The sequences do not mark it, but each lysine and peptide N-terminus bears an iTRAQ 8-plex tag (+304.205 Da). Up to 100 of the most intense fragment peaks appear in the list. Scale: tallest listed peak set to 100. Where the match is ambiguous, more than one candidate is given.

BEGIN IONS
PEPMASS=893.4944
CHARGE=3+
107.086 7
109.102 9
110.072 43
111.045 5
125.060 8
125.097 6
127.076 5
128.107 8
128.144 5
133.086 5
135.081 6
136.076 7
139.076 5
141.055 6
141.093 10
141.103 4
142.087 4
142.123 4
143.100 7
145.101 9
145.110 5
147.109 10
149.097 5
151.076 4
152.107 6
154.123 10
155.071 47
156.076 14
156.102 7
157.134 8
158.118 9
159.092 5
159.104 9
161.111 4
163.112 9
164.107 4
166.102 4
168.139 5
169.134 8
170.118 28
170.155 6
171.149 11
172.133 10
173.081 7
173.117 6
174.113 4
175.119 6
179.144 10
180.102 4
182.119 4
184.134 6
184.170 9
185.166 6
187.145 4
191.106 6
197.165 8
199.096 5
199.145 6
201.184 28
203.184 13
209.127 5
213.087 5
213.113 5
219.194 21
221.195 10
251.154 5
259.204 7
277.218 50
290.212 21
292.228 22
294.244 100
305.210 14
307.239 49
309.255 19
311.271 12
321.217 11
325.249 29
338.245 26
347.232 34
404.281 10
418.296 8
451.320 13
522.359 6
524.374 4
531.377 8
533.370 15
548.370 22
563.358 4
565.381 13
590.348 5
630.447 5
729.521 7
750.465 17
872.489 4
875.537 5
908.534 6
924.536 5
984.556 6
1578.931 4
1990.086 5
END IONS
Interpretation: no confident match

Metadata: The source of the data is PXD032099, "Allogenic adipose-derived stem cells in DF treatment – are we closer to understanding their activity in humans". Material from Homo sapiens was analysed. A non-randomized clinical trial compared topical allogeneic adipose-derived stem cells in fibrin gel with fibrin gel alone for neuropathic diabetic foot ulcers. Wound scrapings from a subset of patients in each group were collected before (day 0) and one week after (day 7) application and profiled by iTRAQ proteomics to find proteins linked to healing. Sample details: material: wound scraping; clinical group: neuropathic diabetic foot ulcer. Enzyme: trypsin. Acquisition was done on Q Exactive. Fragments with a clear isotope pattern were recalculated as singly charged ions.